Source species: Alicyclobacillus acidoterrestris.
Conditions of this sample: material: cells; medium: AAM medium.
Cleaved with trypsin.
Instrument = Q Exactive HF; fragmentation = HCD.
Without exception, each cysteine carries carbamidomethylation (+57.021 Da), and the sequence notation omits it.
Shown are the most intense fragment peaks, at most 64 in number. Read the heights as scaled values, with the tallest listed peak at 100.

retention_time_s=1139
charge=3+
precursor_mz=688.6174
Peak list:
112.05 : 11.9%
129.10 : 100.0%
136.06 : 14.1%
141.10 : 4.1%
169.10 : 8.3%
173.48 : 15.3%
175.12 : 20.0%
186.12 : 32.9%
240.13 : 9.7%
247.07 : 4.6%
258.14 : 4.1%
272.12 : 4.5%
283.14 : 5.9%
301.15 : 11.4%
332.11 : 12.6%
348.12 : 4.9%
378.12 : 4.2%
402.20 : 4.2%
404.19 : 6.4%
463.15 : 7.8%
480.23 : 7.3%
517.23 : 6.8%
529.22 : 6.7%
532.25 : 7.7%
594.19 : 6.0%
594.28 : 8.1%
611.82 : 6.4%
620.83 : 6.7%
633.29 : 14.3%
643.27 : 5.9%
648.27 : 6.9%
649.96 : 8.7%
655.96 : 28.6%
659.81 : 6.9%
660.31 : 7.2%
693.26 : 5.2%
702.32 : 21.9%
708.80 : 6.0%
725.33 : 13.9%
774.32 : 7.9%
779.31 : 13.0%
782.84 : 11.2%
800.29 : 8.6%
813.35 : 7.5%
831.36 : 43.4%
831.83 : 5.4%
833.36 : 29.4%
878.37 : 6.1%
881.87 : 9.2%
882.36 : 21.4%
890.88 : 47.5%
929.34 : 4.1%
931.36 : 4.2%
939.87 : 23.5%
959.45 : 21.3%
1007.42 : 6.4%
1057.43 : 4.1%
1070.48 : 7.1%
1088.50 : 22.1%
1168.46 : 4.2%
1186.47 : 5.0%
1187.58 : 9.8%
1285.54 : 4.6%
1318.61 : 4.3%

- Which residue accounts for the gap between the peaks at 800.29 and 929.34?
  Gap of 129.05 observed, consistent with residue mass 129.04 for glutamate (E).

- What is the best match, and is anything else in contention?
  GKDTDMMVEKES(+79.97)TQNDR (probable)

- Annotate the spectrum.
  169.10 = b2-NH3 | 175.12 = y1 | 186.12 = b2 | 240.13 = int EK-H2O | 247.07 = int DM | 258.14 = int EK | 283.14 = b3-H2O | 301.15 = b3 | 332.11 = int DTD | 348.12 = int TDM | 378.12 = int DMM | 402.20 = b4 | 404.19 = y3 | 463.15 = int DTDM | 480.23 = y8-H3PO4++ | 517.23 = b5 | 529.22 = y8++ | 532.25 = y4 | 594.28 = y10-H3PO4++ | 633.29 = y5 | 643.27 = y10++ | 648.27 = b6 | 655.96 = parent-H3PO4+++ | 659.81 = y11-H3PO4++ | 660.31 = y11-H3PO4++ isotope | 702.32 = y6-H3PO4 | 708.80 = y11++ | 725.33 = y12-H3PO4++ | 774.32 = y12++ | 779.31 = b7 | 782.84 = y13-H3PO4++ | 800.29 = y6 | 831.36 = y7-H3PO4 | 831.83 = y13++ | 833.36 = y14-H3PO4++ | 878.37 = b8 | 890.88 = y15-H3PO4++ | 929.34 = y7 | 931.36 = y15-NH3++ | 939.87 = y15++ | 959.45 = y8-H3PO4 | 1007.42 = b9 | 1057.43 = y8 | 1088.50 = y9-H3PO4 | 1168.46 = y9-H2O | 1186.47 = y9 | 1285.54 = y10 | 1318.61 = y11-H3PO4

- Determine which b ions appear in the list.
  b2, b3, b4, b5, b6, b7, b8 and b9.